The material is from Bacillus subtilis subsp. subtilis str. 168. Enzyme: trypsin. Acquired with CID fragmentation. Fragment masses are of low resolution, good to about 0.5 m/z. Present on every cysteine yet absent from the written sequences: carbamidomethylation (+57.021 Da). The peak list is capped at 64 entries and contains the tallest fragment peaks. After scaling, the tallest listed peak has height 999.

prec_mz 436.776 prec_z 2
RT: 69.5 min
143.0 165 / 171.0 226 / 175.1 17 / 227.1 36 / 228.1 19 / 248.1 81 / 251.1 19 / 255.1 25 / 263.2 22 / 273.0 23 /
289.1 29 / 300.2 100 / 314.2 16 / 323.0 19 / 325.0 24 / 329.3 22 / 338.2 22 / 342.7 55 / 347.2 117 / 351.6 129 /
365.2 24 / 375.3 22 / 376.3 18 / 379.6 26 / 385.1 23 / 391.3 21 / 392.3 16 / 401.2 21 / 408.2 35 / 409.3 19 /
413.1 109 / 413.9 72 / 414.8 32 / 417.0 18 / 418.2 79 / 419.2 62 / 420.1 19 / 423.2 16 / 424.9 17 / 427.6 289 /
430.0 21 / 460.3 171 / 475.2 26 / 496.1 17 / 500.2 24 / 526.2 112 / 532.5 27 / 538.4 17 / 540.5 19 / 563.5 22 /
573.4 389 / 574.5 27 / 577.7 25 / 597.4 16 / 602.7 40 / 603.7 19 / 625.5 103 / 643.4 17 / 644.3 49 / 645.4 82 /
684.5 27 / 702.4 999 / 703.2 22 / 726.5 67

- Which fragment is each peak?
  y2 = 248.1, y3 = 347.2, y4 = 460.3, y5 = 573.4, y6 = 702.4, y6++ = 351.6, b2 = 171.0, b3 = 300.2, b4 = 413.1, b5 = 526.2, b6 = 625.5, b7 = 726.5, y6-H2O = 684.5, a2 = 143.0, prec-H2O++ = 427.6, y5 iso1 = 574.5, y6 iso1 = 703.2

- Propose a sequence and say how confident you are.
    GLEIIVTK, 0.99